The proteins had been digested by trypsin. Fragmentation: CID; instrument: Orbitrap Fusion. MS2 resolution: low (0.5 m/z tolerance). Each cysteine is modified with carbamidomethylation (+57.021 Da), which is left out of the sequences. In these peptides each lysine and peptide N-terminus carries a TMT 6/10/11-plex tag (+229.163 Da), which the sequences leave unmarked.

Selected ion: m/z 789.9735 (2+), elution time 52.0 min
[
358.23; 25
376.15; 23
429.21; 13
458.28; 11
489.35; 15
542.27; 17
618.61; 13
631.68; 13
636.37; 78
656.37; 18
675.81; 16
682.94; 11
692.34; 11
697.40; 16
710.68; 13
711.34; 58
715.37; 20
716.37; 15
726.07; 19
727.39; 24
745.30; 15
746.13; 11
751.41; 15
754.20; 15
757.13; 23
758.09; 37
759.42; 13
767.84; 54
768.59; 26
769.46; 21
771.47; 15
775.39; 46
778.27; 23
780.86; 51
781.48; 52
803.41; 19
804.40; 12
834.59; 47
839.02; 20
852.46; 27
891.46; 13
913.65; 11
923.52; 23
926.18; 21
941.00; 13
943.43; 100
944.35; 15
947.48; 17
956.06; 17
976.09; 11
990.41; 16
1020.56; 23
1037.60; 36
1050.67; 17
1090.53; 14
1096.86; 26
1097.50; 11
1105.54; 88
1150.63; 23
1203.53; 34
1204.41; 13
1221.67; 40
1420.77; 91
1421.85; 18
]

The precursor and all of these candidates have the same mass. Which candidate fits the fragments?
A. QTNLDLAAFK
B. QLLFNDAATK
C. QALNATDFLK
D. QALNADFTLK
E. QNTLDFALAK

Best fit: C

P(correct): 99%
Peak identities: 358.23 = b1+; 376.15 = y1+; 429.21 = b2+; 489.35 = y2+; 542.27 = b3+; 636.37 = y3+; 656.37 = b4+; 727.39 = b5+; 751.41 = y4+; 780.86 = parent-H2O++; 852.46 = y5+; 923.52 = y6+; 943.43 = b7+; 944.35 = b7+ 13C; 1020.56 = y7-NH3+; 1037.60 = y7+; 1090.53 = b8+; 1150.63 = y8+; 1203.53 = b9+; 1204.41 = b9+ 13C; 1221.67 = y9+